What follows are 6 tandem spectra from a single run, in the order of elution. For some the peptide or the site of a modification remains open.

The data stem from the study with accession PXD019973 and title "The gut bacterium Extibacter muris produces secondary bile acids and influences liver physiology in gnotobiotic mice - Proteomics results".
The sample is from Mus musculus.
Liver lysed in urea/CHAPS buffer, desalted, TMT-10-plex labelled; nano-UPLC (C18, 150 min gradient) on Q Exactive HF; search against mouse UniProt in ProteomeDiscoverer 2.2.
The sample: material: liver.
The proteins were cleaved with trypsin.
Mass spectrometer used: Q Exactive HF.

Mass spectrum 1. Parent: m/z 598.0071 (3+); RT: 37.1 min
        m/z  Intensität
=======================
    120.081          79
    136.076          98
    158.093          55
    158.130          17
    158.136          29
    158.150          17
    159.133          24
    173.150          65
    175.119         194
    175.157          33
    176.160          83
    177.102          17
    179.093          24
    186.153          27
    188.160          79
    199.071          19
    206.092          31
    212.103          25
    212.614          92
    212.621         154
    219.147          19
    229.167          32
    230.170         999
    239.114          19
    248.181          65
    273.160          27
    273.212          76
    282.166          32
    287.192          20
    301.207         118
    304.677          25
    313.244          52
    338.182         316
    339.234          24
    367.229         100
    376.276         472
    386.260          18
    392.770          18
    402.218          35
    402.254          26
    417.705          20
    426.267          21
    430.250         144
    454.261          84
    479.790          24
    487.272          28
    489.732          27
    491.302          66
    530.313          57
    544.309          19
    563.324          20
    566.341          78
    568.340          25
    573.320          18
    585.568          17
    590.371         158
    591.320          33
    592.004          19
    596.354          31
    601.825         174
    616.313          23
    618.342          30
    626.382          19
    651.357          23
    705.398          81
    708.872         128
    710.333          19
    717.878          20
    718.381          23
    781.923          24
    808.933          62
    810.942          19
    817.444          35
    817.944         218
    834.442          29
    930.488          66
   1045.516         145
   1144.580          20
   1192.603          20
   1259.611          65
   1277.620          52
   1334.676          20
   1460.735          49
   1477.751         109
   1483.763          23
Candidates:
1. [+229.1629]-AEGNK[+229.1629]EDVDK[+229.1629]	99%
Elemental formula: C68[13C]12H133N16[15N]3O26
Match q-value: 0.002
Protein: Aldehyde dehydrogenase, mitochondrial (Aldh2, P47738)
Protein positions: 71-80
Organism: Mus musculus
Measured neutral mass: 1790.999 Da
Interpreted peaks:
tag ion: 230.170
a(1): 273.212
b(1): 301.207
y(1): 376.276
a(2): 402.254
b(2): 430.250
b(5)²⁺: 479.790
b(3): 487.272
y(2): 491.302
b(6)²⁺: 544.309
y(3): 590.371
precursor-H2O³⁺: 592.004
y(6)²⁺: 596.354
b(7)²⁺: 601.825
b(8)²⁺: 651.357
y(4): 705.398
b(9)²⁺: 708.872
y(5): 834.442

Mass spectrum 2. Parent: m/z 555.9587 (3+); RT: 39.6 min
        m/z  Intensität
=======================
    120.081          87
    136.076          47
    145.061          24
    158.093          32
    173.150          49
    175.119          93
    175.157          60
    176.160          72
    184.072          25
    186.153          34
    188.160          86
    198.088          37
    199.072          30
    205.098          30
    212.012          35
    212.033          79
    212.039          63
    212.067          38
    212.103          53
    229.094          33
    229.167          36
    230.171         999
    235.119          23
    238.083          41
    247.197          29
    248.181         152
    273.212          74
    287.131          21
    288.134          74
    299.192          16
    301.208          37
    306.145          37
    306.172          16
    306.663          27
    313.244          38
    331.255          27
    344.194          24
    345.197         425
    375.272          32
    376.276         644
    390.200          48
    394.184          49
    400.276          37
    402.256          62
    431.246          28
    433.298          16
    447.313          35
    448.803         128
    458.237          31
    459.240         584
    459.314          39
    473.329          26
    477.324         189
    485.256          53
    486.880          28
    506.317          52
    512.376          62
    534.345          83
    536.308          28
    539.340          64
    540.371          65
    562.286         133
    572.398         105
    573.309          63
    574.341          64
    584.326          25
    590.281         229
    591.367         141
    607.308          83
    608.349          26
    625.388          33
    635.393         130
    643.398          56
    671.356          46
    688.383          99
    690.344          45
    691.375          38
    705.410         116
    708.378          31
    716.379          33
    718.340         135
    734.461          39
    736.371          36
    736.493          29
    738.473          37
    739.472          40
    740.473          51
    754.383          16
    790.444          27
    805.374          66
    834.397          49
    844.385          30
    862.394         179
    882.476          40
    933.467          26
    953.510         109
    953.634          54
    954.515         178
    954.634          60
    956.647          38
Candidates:
1. [+229.1629]-N[+0.9840]NMQSGVNNTK[+229.1629]	98%
Elemental formula: C62[13C]8H118N18[15N]2O24S
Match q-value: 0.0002
Protein: NADH dehydrogenase [ubiquinone] iron-sulfur protein 4, mitochondrial (Ndufs4, Q9CXZ1)
Protein positions: 85-95
Organism: Mus musculus
Measured neutral mass: 1664.854 Da
Interpreted peaks:
tag ion: 230.171
b(1): 345.197
y(1): 376.276
b(2): 459.240
y(2)-H2O: 459.314
y(2): 477.324
a(3): 562.286
y(3)-NH3: 574.341
b(3): 590.281
y(3): 591.367
y(4)-NH3: 688.383
a(4): 690.344
y(4): 705.410
b(4): 718.340
b(5): 805.374
a(6): 834.397
b(6)-H2O: 844.385
b(6): 862.394

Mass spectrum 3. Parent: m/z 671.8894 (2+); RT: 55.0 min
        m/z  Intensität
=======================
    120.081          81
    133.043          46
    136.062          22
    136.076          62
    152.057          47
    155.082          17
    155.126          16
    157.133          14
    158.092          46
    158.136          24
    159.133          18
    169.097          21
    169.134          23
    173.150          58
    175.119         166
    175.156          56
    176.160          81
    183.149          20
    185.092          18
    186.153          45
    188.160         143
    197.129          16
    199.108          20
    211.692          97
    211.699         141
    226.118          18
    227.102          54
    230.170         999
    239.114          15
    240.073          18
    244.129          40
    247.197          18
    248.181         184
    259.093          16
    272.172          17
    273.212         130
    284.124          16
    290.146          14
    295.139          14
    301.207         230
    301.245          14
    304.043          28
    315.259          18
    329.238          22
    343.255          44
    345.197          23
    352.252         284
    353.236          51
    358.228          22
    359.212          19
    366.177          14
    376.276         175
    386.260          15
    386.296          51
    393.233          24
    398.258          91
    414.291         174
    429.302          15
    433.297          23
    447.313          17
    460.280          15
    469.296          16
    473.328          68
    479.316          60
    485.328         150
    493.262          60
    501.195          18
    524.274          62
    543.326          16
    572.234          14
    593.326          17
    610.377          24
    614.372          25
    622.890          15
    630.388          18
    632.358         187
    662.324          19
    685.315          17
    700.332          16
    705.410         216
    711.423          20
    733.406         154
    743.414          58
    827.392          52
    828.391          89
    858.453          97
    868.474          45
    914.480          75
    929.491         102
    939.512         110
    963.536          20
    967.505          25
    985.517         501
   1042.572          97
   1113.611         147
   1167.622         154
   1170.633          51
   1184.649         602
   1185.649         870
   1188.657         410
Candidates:
1. [+229.1629]-ALAPEYAK[+229.1629] plus a sodium ion in place of a proton (+21.982 Da), site not determined	90%
Protein: Protein disulfide-isomerase (P4hb, P09103)
Protein positions: 60-67
Organism: Mus musculus
Measured neutral mass: 1341.764 Da
Interpreted peaks:
Y immonium: 136.076
tag ion: 230.170
a(1): 273.212
b(1): 301.207
y(1): 376.276
a(2): 386.296
b(2): 414.291
y(2)-H2O: 429.302
y(2): 447.313
b(3): 485.328
y(3): 610.377
a(5): 705.410
b(5): 733.406
y(5): 858.453
y(6): 929.491
a(7): 939.512
b(7): 967.505
y(7): 1042.572

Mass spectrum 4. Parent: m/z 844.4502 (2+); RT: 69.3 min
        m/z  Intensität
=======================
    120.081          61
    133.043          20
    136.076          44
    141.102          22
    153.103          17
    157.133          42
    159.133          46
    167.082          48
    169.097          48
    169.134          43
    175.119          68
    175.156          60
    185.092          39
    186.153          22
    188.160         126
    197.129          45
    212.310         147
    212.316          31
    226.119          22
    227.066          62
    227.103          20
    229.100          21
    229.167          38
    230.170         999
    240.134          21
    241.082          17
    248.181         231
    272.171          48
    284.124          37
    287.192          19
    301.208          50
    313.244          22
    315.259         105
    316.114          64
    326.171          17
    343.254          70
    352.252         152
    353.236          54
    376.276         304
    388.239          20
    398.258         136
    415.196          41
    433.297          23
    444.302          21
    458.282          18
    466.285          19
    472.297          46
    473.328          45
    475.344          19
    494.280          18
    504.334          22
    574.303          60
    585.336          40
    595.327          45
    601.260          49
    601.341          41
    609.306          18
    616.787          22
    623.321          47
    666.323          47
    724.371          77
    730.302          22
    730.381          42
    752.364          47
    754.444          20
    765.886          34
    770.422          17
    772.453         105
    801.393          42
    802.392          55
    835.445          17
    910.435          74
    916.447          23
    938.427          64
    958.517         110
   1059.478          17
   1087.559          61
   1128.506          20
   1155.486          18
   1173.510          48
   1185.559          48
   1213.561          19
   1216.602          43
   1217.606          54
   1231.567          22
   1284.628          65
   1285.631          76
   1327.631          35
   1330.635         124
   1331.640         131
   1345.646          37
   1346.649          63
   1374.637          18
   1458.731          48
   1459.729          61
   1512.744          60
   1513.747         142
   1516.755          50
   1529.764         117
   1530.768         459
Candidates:
1. [+229.1629]-LEEEGEQFVK[+229.1629] with a sodium ion in place of a proton (+21.982 Da); the site is not settled	90%
Protein: Sterol carrier protein 2 (Scp2, P32020)
Protein positions: 444-453
Organism: Mus musculus
Measured neutral mass: 1686.886 Da
Interpreted peaks:
F immonium: 120.081
tag ion: 230.170
a(1): 315.259
b(1): 343.254
y(1): 376.276
a(2): 444.302
b(2): 472.297
y(2): 475.344
b(3): 601.341
b(4): 730.381
precursor-H2O²⁺: 835.445
a(6): 910.435
b(6): 938.427
y(6): 958.517
y(7): 1087.559
a(8): 1185.559
b(8): 1213.561
y(8): 1216.602
y(8) isotope: 1217.606
y(9)-H2O: 1327.631
y(9): 1345.646

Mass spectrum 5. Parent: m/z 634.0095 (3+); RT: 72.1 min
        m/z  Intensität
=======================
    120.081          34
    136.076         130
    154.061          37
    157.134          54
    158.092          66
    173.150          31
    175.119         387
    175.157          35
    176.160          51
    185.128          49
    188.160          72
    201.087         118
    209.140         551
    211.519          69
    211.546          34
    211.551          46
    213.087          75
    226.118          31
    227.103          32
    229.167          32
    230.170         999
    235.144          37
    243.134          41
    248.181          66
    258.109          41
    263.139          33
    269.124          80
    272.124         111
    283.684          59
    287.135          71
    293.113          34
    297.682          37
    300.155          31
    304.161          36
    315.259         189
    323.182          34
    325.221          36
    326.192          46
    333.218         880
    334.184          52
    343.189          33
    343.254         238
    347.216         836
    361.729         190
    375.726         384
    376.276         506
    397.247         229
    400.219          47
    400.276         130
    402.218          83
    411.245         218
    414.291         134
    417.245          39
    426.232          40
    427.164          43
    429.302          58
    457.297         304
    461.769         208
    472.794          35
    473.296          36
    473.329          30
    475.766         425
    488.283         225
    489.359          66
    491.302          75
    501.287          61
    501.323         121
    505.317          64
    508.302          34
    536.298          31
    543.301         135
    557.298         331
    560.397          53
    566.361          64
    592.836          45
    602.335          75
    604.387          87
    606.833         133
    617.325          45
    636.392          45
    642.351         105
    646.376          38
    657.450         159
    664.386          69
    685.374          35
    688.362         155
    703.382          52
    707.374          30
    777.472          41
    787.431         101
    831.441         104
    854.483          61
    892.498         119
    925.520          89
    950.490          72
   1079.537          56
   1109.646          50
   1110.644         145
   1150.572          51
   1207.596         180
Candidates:
1. [+229.1629]-IGGHRAEYVAEALER	75%
2. anything else	25%
Measured neutral mass: 1899.007 Da
Interpreted peaks:
Y immonium: 136.076
y(1)-NH3: 158.092
y(1): 175.119
tag ion: 230.170
internal-AEA: 272.124
y(2)-NH3: 287.135
b(4)²⁺: 297.682
internal-VAE: 300.155
y(2): 304.161
a(1): 315.259
b(1): 343.254
y(3)-NH3: 400.219
b(2): 400.276
y(3): 417.245
a(3): 429.302
b(3): 457.297
y(4): 488.283
b(8)²⁺: 557.298
b(9)²⁺: 606.833
y(5): 617.325
b(10)²⁺: 642.351
y(6): 688.362
y(7): 787.431
y(8): 950.490
y(9): 1079.537
y(10): 1150.572

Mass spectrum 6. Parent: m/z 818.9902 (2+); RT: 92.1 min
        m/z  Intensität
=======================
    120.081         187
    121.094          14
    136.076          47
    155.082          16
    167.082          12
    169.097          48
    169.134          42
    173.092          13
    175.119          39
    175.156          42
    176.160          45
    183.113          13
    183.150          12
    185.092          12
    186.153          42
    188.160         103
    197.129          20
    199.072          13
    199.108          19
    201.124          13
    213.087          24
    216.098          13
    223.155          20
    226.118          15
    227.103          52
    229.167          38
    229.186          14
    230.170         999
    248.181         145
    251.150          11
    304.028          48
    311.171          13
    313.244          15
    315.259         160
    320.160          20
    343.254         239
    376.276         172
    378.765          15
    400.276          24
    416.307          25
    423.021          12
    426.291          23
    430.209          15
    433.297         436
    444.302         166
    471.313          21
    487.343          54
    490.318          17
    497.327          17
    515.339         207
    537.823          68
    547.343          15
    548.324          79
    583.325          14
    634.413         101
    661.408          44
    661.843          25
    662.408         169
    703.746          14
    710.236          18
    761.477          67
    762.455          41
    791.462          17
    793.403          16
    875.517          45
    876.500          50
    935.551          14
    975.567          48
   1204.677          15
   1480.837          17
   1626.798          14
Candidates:
1. [+229.1629]-LTAFVNTLN[+0.9840]GK[+229.1629]	99%
Elemental formula: C69[13C]8H127N15[15N]2O21
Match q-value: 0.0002
Protein: 26S proteasome non-ATPase regulatory subunit 4 (Psmd4, O35226)
Protein positions: 153-163
Organism: Mus musculus
Measured neutral mass: 1635.966 Da
Interpreted peaks:
F immonium: 120.081
internal-TA-H2O: 155.082
internal-TA: 173.092
internal-NT: 216.098
tag ion: 230.170
a(1): 315.259
internal-TAF: 320.160
b(1): 343.254
y(1): 376.276
a(2): 416.307
b(2)-H2O: 426.291
y(2): 433.297
b(2): 444.302
a(3): 487.343
b(3)-H2O: 497.327
b(3): 515.339
y(3): 548.324
a(4): 634.413
y(4): 661.408
b(4): 662.408
b(5): 761.477
y(5): 762.455
b(6): 875.517
y(6): 876.500
y(7): 975.567
b(9): 1204.677